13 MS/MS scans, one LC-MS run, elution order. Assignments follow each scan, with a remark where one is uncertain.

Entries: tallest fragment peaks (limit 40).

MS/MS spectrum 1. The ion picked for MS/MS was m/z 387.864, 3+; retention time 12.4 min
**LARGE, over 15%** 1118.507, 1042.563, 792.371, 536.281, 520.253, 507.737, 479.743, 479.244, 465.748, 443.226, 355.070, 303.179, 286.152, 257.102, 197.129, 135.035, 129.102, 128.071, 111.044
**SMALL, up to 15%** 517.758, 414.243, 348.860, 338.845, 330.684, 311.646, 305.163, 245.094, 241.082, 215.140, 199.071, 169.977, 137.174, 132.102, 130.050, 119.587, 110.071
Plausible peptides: no reliable match
Measured neutral mass: 1160.570 Da

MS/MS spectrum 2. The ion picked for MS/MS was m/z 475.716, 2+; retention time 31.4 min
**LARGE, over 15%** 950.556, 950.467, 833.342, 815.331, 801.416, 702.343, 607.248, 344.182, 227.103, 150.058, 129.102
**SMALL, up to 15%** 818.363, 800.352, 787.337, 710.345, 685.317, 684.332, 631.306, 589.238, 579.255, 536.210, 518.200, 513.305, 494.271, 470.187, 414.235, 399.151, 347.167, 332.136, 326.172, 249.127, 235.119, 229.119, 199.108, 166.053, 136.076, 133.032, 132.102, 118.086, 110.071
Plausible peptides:
1) HPDADAPEV 90%
Modifications: none | Explained intensity: 55% | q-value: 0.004 | Organism: Homo sapiens | Measured neutral mass: 949.417 Da
Peak assignments:
110.071 H immonium
118.086 y1+
199.108 PE-CO internal
227.103 PE internal
229.119 y2-H2O+
235.119 b2+
326.172 y3-H2O+
332.136 b3-H2O+
344.182 y3+
399.151 PDAD internal
470.187 PDADA internal
518.200 b5-H2O+
536.210 b5+
579.255 a6+
589.238 b6-H2O+
607.248 b6+
815.331 b8-H2O+
833.342 b8+

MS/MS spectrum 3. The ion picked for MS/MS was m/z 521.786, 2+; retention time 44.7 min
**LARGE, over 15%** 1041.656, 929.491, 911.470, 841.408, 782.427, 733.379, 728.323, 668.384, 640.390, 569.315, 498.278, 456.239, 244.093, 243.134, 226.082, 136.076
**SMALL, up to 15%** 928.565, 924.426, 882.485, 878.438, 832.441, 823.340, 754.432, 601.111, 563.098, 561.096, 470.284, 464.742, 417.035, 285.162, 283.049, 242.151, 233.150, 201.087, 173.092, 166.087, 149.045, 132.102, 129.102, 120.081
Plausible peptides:
1) RQNVAVNEL 98%
Modifications: none | Explained intensity: 42% | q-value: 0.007 | Organism: Homo sapiens | Measured neutral mass: 1041.557 Da
Peak assignments:
132.102 y1+
243.134 y2-H2O+
456.239 b8++
470.284 a4+
498.278 b4+
569.315 b5+
640.390 a6+
668.384 b6+
754.432 a7+
782.427 b7+
911.470 b8+

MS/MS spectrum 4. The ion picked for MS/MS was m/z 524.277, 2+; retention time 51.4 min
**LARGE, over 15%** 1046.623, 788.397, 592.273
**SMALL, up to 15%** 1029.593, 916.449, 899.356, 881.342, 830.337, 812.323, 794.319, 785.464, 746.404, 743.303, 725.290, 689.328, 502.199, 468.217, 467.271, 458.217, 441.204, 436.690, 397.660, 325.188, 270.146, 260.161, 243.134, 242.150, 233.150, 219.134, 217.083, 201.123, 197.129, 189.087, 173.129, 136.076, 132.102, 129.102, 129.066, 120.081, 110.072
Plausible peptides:
1) KYNGEPVQI 95%
Modifications: none | Explained intensity: 34% | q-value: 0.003 | Organism: Homo sapiens | Measured neutral mass: 1046.539 Da
Peak assignments:
132.102 y1+
136.076 Y immonium
242.150 y2-H2O+
243.134 y2-NH3+
260.161 y2+
325.188 PVQ internal
592.273 b5+
689.328 b6+
788.397 b7+
916.449 b8+

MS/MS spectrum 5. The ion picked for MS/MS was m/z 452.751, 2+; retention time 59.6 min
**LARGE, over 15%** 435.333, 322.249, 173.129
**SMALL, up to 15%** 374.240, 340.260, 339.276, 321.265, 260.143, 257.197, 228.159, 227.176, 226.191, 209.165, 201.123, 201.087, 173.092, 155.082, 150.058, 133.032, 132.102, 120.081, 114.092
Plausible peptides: unidentified
Measured neutral mass: 903.487 Da

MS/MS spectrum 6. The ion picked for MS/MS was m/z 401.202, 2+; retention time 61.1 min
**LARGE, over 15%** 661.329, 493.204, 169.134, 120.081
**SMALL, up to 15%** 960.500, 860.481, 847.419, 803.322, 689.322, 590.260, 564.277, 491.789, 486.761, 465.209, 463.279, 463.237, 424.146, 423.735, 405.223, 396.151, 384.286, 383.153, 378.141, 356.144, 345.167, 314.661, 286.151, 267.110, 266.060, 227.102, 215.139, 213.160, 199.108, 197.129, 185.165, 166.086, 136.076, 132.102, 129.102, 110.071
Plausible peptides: unassigned
Measured neutral mass: 800.389 Da

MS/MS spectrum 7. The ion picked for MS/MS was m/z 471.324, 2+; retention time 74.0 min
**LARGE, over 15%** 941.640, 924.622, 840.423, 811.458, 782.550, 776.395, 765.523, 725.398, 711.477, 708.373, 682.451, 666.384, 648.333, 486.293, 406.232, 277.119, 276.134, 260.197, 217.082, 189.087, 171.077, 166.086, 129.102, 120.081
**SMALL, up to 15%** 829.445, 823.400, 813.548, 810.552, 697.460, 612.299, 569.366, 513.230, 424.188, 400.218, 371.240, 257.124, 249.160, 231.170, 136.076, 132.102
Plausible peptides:
1) KEVLVIKL 70%
Measured neutral mass: 940.633 Da
Peak assignments:
132.102 y1+
260.197 y2+
569.366 b5+
682.451 b6+
782.550 a7+
810.552 b7+
813.548 y7+
941.640 precursor+
Further peaks fit a co-eluting peptide: TDGKVFQF (2+, m/z 471.24): y1+ 166.086, b2+ 217.082, b6+ 648.333, y6+ 725.398, b7+ 776.395, y7+ 840.423

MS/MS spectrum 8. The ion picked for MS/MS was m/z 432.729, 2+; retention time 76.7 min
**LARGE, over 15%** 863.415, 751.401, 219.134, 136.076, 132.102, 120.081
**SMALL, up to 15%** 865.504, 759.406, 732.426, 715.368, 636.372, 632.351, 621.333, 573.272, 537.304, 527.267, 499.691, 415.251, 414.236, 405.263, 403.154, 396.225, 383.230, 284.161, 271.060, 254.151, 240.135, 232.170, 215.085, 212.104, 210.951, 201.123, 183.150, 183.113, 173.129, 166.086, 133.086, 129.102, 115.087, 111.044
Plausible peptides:
1) AALGTMTSL 85%
Modifications: none | Explained intensity: 19% | Measured neutral mass: 863.443 Da
Peak assignments:
115.087 a2+
132.102 y1+
201.123 y2-H2O+
219.134 y2+
396.225 b5-H2O+
414.236 b5+
527.267 b6-H2O+

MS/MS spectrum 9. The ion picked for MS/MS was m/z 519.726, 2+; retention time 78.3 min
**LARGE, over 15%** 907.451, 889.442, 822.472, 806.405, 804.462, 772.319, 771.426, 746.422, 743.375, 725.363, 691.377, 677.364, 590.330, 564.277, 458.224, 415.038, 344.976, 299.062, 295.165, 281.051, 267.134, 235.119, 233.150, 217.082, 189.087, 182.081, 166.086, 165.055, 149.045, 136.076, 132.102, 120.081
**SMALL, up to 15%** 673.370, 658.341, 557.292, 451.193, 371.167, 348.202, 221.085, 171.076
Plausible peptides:
1) MPLEEGDTF 40%
2) DTPM[+15.9949]DPVTF 10%
Different peptides fit this precursor.
Measured neutral mass: 1037.437 Da
Peak assignments for the leading candidate:
120.081 F immonium
166.086 y1+
267.134 y2+
772.319 b7+

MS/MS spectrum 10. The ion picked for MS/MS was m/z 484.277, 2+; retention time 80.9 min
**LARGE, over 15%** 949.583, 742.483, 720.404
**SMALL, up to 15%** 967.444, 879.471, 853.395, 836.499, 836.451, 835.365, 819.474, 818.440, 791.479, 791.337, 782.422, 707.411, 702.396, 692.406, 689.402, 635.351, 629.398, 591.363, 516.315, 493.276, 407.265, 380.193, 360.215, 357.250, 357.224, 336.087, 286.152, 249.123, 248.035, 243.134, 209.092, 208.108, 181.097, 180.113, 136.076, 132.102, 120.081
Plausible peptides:
1) LEHLITEL 85%
Modifications: none | Explained intensity: 8% | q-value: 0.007 | Organism: Homo sapiens | Measured neutral mass: 966.539 Da
Peak assignments:
132.102 y1+
243.134 b2+
380.193 b3+
493.276 b4+
689.402 b6-H2O+
707.411 b6+
818.440 b7-H2O+
836.451 b7+

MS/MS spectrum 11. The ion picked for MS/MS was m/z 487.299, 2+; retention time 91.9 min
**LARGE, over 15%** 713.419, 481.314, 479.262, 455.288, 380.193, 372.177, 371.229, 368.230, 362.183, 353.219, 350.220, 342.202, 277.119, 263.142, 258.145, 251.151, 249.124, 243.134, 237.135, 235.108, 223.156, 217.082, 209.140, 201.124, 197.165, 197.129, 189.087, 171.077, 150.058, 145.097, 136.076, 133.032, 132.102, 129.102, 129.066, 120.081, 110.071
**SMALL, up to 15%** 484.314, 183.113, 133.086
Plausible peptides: no reliable match
Measured neutral mass: 972.583 Da

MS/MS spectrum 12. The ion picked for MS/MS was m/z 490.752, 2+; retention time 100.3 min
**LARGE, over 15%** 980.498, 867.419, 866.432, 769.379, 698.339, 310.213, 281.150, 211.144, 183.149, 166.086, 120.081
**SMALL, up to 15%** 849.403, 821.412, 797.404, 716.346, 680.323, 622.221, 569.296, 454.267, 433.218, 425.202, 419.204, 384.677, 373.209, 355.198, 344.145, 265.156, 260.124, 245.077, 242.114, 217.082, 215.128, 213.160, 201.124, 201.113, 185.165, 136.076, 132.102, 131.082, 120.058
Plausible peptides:
1) SATLVDEVF 95%
Modifications: none | Explained intensity: 44% | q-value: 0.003 | Organism: Homo sapiens | Measured neutral mass: 979.489 Da
Peak assignments:
120.081 F immonium
131.082 a2+
166.086 y1+
242.114 b3-H2O+
260.124 b3+
265.156 y2+
344.145 VDE internal
355.198 b4-H2O+
373.209 b4+
454.267 b5-H2O+
569.296 b6-H2O+
698.339 b7-H2O+
716.346 b7+
797.404 b8-H2O+
980.498 precursor+

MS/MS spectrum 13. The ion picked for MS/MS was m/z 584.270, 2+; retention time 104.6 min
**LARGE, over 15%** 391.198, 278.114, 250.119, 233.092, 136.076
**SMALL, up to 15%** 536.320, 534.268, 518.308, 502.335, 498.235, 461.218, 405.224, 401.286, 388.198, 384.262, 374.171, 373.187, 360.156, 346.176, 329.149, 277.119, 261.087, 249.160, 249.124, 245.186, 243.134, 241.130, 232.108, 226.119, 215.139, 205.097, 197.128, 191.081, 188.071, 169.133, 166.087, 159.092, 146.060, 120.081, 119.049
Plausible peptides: no confident match
Measured neutral mass: 1166.525 Da

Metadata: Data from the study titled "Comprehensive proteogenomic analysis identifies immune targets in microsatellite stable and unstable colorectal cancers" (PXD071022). organism=Homo sapiens. Experimental condition: material: primary tumor tissue (large intestine); clinical group: colorectal adenocarcinoma; extract: HLA class I peptides (W6/32 immunoprecipitation). Digestion enzyme: none used. The mass spectrometer used for acquisition was Orbitrap Ascend.